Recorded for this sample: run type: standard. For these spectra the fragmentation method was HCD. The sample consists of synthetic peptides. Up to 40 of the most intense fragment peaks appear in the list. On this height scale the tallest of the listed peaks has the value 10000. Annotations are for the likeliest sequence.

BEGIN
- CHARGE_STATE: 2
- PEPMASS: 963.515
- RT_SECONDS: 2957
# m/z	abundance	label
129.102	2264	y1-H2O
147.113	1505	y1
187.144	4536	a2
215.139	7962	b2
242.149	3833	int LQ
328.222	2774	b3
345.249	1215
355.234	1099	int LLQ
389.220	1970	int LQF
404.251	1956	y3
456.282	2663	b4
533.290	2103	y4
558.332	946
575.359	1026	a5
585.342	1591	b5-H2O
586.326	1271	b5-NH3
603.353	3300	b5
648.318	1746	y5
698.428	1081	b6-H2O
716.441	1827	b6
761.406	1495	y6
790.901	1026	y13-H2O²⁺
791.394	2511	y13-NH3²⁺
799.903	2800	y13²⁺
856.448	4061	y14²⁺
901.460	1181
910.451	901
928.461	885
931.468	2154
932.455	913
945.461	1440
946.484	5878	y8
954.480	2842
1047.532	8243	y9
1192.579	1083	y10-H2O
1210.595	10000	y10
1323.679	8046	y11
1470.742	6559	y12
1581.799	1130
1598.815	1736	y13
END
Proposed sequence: TLLQFLYTGQLDEKEK
How sure: very high
Modified residues: none
Calculated mass: 1925.0146 Da
Explained intensity: 88%
Neutral mass: 1925.015 Da